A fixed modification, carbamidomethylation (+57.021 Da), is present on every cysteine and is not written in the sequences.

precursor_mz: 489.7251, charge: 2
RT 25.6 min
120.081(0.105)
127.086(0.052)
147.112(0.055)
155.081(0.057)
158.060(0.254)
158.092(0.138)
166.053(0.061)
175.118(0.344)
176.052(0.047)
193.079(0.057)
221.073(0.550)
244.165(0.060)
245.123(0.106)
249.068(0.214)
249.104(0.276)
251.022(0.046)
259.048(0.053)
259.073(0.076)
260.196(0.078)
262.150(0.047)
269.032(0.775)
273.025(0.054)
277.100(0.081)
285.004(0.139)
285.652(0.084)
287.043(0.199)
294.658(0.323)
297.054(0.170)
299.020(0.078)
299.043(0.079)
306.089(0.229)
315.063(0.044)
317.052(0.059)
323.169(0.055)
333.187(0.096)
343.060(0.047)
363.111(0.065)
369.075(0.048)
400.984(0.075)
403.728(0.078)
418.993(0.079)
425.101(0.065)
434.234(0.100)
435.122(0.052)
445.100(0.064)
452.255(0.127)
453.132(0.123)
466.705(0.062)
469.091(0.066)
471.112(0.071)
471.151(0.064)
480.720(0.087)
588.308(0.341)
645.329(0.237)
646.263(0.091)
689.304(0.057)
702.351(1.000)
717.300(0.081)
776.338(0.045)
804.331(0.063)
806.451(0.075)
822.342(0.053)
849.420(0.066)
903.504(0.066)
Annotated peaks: 175.118 y1, 333.187 y3, 849.420 y8, 646.263 b6, 804.331 b8, 158.092 y1-NH3, 776.338 a8, 480.720 precursor-H2O 2+
Possible identities:
- EISNSDGTR | long shot, 30%

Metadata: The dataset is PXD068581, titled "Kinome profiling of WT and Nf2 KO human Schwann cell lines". Derived from Homo sapiens. Conditions of this sample: strain: hTERT ipn02.3 2lambda Schwann cell line; material: cultured Schwann cells; genotype: NF2 knockout; clone: NF2 knockout clone 3; medium: DMEM with 10% fetal bovine serum; extract: multiplexed kinase inhibitor bead (MIB) enrichment. Cleaved with trypsin. Instrument: Q Exactive HF; fragmentation: HCD.